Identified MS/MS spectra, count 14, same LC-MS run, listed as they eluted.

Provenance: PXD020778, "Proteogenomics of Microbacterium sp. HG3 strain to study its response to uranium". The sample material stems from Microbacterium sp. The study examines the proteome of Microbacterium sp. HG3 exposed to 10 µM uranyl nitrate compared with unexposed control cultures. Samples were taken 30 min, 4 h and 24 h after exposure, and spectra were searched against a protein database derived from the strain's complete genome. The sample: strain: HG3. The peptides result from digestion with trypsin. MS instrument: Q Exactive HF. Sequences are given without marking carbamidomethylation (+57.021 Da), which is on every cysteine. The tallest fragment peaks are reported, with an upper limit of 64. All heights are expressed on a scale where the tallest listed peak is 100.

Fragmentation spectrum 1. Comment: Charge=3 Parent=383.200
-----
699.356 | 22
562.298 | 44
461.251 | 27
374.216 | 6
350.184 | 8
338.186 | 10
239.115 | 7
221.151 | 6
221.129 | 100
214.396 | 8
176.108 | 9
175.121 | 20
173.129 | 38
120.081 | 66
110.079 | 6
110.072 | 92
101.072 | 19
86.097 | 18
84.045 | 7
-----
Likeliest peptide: TFSIHTSGAAR, probability 99%
Peak annotations: a2 221.129, immonium H 110.072, immonium F 120.081, y6 562.298, y5 461.251, y7 699.356, y1 175.121, immonium L/I 86.097, internal SIH 338.186, y7++ 350.184, internal HT 239.115, y4 374.216

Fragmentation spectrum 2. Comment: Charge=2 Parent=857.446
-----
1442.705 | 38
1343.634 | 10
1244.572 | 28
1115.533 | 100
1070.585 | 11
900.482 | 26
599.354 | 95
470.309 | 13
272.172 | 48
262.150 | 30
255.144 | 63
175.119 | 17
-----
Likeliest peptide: ATGEREAVSVDEVVPR, probability 90%
Peak annotations: b11 1115.533, y5 599.354, y2-NH3 255.144, y2 272.172, b14 1442.705, b12 1244.572, y8 900.482, y1 175.119, y4 470.309, y10 1070.585, b13 1343.634

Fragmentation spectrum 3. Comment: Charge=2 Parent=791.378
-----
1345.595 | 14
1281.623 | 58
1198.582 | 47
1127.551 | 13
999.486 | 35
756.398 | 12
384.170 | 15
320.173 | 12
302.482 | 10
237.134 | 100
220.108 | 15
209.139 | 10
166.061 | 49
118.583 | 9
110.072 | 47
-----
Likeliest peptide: VHM[+15.9949]AQGADFYASLR, probability 90%
Peak annotations: b2 237.134, y12-CH4SO 1281.623, immonium H 110.072, y11 1198.582, y9 999.486, b3 384.170, y10 1127.551, b3-CH4SO 320.173, y6 756.398, a2 209.139

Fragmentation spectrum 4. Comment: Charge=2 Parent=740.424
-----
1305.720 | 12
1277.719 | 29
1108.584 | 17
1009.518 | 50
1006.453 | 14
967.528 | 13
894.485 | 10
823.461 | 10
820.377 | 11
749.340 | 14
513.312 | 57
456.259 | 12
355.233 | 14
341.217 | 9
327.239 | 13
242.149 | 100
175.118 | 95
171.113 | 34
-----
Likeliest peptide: IGALVDANGRPQLR, probability 90%
Peak annotations: b3 242.149, y1 175.118, y4 513.312, y9-NH3 1009.518, b2 171.113, y10-NH3 1108.584, b4 355.233, a4 327.239, b10 967.528, b13 1305.720, y8++ 456.259, y8-NH3 894.485, internal GALV 341.217

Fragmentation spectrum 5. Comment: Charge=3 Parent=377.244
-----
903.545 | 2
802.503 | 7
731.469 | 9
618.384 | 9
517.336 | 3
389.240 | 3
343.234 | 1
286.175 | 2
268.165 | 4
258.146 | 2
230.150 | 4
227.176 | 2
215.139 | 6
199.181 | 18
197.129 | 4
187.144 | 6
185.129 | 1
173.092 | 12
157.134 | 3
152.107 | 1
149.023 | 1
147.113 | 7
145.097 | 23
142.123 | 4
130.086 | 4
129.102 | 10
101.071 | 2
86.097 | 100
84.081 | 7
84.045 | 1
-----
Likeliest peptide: LLTALTKLEK, probability 99%
Peak annotations: immonium L/I 86.097, internal TA-CO 145.097, a2 199.181, internal TA 173.092, y1-H2O 129.102, y6 731.469, y5 618.384, immonium K-NH3 84.081, y7 802.503, y1 147.113, internal LT-CO 187.144, internal LT 215.139, y1-NH3 130.086, internal LTA-H2O 268.165, internal TK 230.150, internal LT-H2O 197.129, y4 517.336, internal AL-CO 157.134, y3 389.240, y2-H2O 258.146, internal LTA 286.175, b2 227.176, y8 903.545, internal LTK 343.234, immonium E-H2O 84.045, internal AL 185.129

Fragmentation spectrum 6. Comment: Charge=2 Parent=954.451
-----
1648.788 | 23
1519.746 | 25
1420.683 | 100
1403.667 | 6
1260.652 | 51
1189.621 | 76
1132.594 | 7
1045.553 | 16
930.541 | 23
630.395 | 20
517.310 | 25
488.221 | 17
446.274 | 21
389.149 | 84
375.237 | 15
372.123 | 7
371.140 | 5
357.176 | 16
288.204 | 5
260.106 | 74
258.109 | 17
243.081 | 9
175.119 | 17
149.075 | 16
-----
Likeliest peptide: MQEVCAGSDSNVLAASLR, probability 99%
Peak annotations: y14 1420.683, b3 389.149, y12 1189.621, b2 260.106, y13 1260.652, y5 517.310, y15 1519.746, y16 1648.788, y9 930.541, y4 446.274, y6 630.395, internal QE 258.109, y1 175.119, b4 488.221, y10 1045.553, internal QEV 357.176, y3 375.237, b2-NH3 243.081, y11 1132.594, b3-NH3 372.123, y14-NH3 1403.667, b3-H2O 371.140, y2 288.204

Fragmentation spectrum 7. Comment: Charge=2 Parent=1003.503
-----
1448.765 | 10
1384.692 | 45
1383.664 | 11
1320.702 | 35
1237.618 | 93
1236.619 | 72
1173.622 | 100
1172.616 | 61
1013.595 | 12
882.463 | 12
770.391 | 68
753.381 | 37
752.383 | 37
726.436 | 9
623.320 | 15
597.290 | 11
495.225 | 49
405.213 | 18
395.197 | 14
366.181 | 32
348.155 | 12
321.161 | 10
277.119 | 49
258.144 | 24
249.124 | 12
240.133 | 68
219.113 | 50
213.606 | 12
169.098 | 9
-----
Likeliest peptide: FAFEKFPAADATLTTTM[+15.9949]K, probability 90%
Peak annotations: y12 M+1 1237.618, y12 1236.619, internal PAA 240.133, b6 770.391, y12-CH4SO 1172.616, b2 219.113, y2-NH3 277.119, b4 495.225, b6-H2O 752.383, b3 366.181, internal EK 258.144, internal FEK 405.213, b5 623.320, y3 395.197, y8 882.463, internal AFE 348.155, y5 597.290, internal PA 169.098

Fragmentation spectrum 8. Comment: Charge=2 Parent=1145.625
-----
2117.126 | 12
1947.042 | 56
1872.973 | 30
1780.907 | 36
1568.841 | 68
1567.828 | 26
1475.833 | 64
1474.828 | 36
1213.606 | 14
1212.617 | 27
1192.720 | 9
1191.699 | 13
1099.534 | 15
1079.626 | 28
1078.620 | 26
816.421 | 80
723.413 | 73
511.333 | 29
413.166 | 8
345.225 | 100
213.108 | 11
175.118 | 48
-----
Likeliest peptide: VLAARPDLLELPADEQVDVAR, probability 90%
Peak annotations: y3 345.225, y7 816.421, b7 723.413, b14 M+1 1475.833, y1 175.118, b14 1474.828, b5 511.333, b10 M+1 1079.626, y11 1212.617, b10 1078.620, y14 1567.828, y10 1099.534, b11 1191.699, internal PADE 413.166

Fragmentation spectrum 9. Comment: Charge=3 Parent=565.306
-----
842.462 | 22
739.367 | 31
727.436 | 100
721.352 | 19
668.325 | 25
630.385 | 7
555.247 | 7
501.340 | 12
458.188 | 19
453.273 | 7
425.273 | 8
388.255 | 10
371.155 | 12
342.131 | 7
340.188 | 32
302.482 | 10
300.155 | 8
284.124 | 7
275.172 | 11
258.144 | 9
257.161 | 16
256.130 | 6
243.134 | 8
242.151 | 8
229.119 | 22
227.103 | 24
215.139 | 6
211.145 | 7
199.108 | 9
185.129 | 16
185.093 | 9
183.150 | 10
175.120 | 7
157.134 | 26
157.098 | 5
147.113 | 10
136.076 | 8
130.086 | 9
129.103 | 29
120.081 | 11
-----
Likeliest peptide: SPADSPLALDPELLQK, probability 99%
Peak annotations: y6 727.436, internal PEL 340.188, b8 739.367, y1-H2O 129.103, internal LA-CO 157.134, b7 668.325, internal PE 227.103, internal LD 229.119, y7 842.462, b8-H2O 721.352, b5 458.188, internal LA 185.129, y2-H2O 257.161, y4 501.340, b4 371.155, y2 275.172, internal PL-CO 183.150, y3 388.255, y1 147.113, y2-NH3 258.144, internal PE-CO 199.108, y1-NH3 130.086, b2 185.093, internal LQ 242.151, internal ALD 300.155, internal EL 243.134, internal DPE 342.131, internal PELL 453.273, internal PL 211.145, b6 555.247, internal PAD 284.124, y5 630.385, internal EL-CO 215.139, b3 256.130, a2 157.098

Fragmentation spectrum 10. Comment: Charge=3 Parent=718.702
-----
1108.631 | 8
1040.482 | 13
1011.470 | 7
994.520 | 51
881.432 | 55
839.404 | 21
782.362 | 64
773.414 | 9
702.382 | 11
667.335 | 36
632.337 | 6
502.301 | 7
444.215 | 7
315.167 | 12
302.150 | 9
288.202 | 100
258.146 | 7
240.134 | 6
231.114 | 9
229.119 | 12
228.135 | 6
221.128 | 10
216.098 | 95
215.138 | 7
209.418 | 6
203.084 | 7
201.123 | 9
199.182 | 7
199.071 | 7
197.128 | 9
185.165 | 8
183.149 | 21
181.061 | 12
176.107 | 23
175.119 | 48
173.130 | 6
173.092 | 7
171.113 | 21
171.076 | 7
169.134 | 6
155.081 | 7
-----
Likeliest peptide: SQVESLGSGTTLLVDTYDIR, probability 90%
Peak annotations: y2 288.202, b2 216.098, y6 782.362, y7 881.432, y8 994.520, y1 175.119, y5 667.335, internal LG 171.113, b3 315.167, internal VE 229.119, internal SL 201.123, internal TL-H2O 197.128, b4 444.215, internal SLG 258.146, internal TL 215.138, b2-NH3 199.071, internal SLG-H2O 240.134, internal QV 228.135

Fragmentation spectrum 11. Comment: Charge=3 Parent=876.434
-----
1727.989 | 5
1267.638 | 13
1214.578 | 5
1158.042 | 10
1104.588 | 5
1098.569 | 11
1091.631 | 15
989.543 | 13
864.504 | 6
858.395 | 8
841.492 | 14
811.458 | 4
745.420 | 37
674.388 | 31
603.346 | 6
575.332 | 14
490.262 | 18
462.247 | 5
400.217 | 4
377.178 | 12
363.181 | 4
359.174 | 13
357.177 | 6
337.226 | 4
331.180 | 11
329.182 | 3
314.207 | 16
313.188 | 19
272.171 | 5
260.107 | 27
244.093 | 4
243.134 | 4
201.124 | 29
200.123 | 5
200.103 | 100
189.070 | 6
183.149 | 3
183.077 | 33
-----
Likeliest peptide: AQLSAATTERESDYDMLAALLSDR, probability 90%
Peak annotations: b2 200.103, y7 745.420, b2-NH3 183.077, y6 674.388, b3 313.188, y4 490.262, y9 989.543, y11 1267.638, y3 377.178, y21++ 1158.042, y5 603.346, y10 1104.588, y22++ 1214.578, b4 400.217, y6-NH3++ 329.182
Likely co-fragmented peptide: TVLLSSHLMSEMAQTADHVIVMGR/3 at m/z 876.11, with b2 201.124, b3 314.207, y3 363.181, y4 462.247, y5 575.332, y7 811.458, y10 1098.569

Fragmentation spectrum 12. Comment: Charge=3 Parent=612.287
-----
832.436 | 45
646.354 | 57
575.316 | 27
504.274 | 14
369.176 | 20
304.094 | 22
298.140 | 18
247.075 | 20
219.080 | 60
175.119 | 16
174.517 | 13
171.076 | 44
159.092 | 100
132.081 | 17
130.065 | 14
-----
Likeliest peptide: DMGMTPAEAVWAATAGGAK, probability 90%
Peak annotations: immonium W 159.092, a2 219.080, y8 646.354, y9 832.436, y7 575.316, b3 304.094, internal PAEA 369.176, b2 247.075, internal PAE 298.140, y6 504.274

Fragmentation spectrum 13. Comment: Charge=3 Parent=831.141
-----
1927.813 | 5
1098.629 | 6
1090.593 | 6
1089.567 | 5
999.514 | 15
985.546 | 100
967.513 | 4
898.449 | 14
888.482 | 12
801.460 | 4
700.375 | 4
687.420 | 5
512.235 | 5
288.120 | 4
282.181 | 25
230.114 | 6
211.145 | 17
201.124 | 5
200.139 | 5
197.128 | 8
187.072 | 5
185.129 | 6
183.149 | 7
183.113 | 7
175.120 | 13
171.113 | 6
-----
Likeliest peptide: AVSEAIANSGVPLAILPSGTGNLLAR, probability 90%
Peak annotations: y10 985.546, internal PLA 282.181, internal PL 211.145, b11 999.514, y1 175.120, internal VP 197.128, internal PL-CO 183.149, internal AI 185.129, y11 1098.629, b2 171.113, y8 801.460, internal SEA 288.120

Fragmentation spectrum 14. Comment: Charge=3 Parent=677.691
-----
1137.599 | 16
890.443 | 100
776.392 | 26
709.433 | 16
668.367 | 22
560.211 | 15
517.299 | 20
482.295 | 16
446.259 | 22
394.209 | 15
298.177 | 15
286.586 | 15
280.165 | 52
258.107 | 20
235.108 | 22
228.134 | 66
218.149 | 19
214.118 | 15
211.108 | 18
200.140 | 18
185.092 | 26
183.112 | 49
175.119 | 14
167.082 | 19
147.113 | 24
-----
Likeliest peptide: INPSILAADFVNMQADLAK, probability 90%
Peak annotations: y8 890.443, b2 228.134, internal PSI-H2O 280.165, y7 776.392, internal PS 185.092, y1 147.113, y4 446.259, y5 517.299, internal AAD 258.107, y2 218.149, internal PS-H2O 167.082, a2 200.140, b2-NH3 211.108, internal PSILA 482.295, b7 709.433, internal PSI 298.177, b4-H2O 394.209, internal VN 214.118